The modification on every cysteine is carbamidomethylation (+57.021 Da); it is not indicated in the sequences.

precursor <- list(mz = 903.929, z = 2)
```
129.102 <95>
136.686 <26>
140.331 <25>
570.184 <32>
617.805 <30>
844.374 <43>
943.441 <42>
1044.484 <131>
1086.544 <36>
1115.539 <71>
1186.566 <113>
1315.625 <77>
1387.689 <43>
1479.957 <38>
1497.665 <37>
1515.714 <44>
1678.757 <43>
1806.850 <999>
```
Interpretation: KYEAEAATVTEAVN(-17.03)GDR
Conf.: 65%
Other possibilities: other (35%)
Assigned peaks: 844.374 y8, 943.441 y9, 1044.484 y10, 1115.539 y11, 1186.566 y12, 1315.625 y13, 1515.714 y15, 1678.757 y16, 1497.665 y15-H2O, 1806.850 precursor

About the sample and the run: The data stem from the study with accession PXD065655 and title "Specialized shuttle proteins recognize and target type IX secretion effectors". Sample: Flavobacterium johnsoniae. Conditions of this sample: strain: CJ1827 (streptomycin-resistant derivative of ATCC 17061); material: cell lysate; medium: Casitone Yeast Extract (CYE); extract: anti-GFP co-immunoprecipitation after DSSO cross-linking. Protease: trypsin. The instrument used was Q Exactive Plus. The software merged each recognised isotope cluster into one peak at charge 1.